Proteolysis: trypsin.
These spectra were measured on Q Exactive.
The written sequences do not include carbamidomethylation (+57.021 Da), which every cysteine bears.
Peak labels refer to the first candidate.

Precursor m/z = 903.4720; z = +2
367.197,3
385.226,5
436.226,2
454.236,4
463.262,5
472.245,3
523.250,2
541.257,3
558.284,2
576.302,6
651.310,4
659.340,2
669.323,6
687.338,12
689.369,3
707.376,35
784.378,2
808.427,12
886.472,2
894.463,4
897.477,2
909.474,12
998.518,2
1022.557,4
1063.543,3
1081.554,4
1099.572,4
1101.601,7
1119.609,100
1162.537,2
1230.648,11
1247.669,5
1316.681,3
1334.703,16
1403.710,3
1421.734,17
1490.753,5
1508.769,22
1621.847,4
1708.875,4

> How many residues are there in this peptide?
Length: 17 residues.

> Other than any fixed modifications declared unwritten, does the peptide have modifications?
Nope.

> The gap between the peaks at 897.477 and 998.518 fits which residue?
The gap equals 101.041 and corresponds to threonine (T), which has a residue mass of 101.048.

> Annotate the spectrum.
y4 463.262, y6 707.376, y7 808.427, y8 909.474, y9 1022.557, y10 1119.609, y11 1247.669, y12 1334.703, y13 1421.734, y14 1508.769, y15 1621.847, y16 1708.875, b5 472.245, b7 687.338, b8 784.378, b9 897.477, b10 998.518, b11 1099.572, y6-H2O 689.369, y10-H2O 1101.601, y11-NH3 1230.648, y12-H2O 1316.681, y12-NH3^2 659.340, y13-H2O 1403.710, y14-H2O 1490.753, b4-H2O 367.197, b5-H2O 454.236, b6-H2O 541.257, b7-H2O 669.323, b11-H2O 1081.554, precursor-H2O^2 894.463

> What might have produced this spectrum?
1. PSLSSSQPLTTPFTQSK	99%

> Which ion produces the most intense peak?
The peak at m/z 1119.609 is assigned to y10, which represents the last 10 residues (PLTTPFTQSK), charge 1+.